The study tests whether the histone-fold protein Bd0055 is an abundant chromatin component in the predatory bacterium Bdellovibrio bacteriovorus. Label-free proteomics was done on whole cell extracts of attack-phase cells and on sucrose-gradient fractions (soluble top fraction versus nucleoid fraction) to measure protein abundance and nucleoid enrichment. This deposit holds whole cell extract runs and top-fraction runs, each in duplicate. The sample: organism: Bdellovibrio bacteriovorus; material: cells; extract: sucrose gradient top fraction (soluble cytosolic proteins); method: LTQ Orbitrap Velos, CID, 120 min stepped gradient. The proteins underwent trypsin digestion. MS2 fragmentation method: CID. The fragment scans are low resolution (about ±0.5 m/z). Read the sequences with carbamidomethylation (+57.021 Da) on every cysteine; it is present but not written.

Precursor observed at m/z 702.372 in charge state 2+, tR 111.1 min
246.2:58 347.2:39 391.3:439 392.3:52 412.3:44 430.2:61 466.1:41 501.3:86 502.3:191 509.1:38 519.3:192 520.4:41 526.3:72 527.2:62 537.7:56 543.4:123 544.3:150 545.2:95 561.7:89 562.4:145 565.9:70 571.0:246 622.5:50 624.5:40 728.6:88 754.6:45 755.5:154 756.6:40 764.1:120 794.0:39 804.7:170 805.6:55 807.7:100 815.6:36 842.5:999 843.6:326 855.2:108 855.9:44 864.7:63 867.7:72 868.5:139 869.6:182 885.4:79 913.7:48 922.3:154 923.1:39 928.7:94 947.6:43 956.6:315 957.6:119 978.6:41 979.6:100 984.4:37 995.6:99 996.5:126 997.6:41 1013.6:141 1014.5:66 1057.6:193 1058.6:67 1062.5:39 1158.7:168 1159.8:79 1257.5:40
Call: MNTTNPLLQPFK (0.99)
Theoretical neutral mass: 1402.7279 Da | Cleavages seen: 6 of 11 | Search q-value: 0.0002 | Source protein: Peptidase M3 (B9G79_03510, A0A1Z3ND55) | Position in protein: 1-12 | Protein's organism: Bdellovibrio bacteriovorus | Order not shown by the fragments: M1-N2, P6-L8, P10-K12
Fragment ions:
842.5 y7
391.3 y3
843.6 y7 M+1
956.6 y8
571.0 y10-H2O^2
1057.6 y9
519.3 y4
502.3 y4-NH3
1158.7 y10
755.5 b7-NH3
544.3 b5-H2O
562.4 b5
1013.6 b9
868.5 b8-NH3
996.5 b9-NH3
957.6 y8 M+1
995.6 b9-H2O
501.3 y4-H2O
1159.8 y10 M+1
885.4 b8
1058.6 y9 M+1
1014.5 b9 M+1
430.2 b4-H2O
246.2 b2
392.3 y3 M+1
997.6 b9-NH3 M+1
520.4 y4 M+1
756.6 b7-NH3 M+1
347.2 b3